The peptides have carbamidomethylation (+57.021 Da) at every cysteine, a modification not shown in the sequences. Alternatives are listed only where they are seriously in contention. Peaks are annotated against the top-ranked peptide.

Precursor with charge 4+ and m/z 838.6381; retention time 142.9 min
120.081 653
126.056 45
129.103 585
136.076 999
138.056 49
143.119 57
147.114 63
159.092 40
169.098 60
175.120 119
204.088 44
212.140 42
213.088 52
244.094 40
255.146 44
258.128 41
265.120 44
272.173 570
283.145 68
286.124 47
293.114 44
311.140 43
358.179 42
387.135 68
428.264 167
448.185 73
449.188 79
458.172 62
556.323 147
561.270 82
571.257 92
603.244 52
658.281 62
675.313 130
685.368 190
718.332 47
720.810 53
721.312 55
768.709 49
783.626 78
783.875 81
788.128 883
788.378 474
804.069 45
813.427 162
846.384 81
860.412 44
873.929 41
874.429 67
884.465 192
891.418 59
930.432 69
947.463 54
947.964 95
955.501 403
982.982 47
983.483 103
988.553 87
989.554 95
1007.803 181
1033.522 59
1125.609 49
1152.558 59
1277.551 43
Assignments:
y1: 175.120
y2: 272.173
y4: 428.264
y5: 556.323
y6: 685.368
y7: 813.427
y8: 884.465
y9: 955.501
y11: 1125.609
y16++: 873.929
y17++: 947.463
b4: 448.185
b5: 561.270
b6: 675.313
y2-NH3: 255.146
b6-NH3: 658.281
b12-H2O: 1277.551
int. PD: 213.088
int. NE: 244.094
int. YT: 265.120
int. YF-CO: 283.145
int. YE: 293.114
int. YF: 311.140
int. YFYE: 603.244
imm F: 120.081
imm Y: 136.076
y16++ iso1: 874.429
y17++ iso1: 947.964
Rank 1: FGNEINPDGSYTYFYETNNGIAAQEQGVPR (90%)
Mods: none | Molecular formula: C148H211N39O51 | Matched intensity: 54% | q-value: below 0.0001 | From protein: Larval cuticle protein LCP-22 (LCP22, O02388) | Position in protein: 75-104 | Measured neutral mass: 3350.523 Da | Residues whose order the peaks leave open: F1-E4, P7-Y13, Y15-N19, G20-I21, G27-V28

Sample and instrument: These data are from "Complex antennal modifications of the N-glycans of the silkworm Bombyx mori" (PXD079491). Sample origin: Bombyx mori. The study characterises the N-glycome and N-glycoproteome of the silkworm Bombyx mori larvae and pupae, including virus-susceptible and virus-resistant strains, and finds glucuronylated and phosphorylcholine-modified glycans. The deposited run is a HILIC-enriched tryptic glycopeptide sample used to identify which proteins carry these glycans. Recorded for this sample: extract: HILIC glycopeptide enrichment, trypsin in-solution digest. The sample was digested using trypsin. Acquisition details: instrument Q Exactive HF, fragmentation HCD.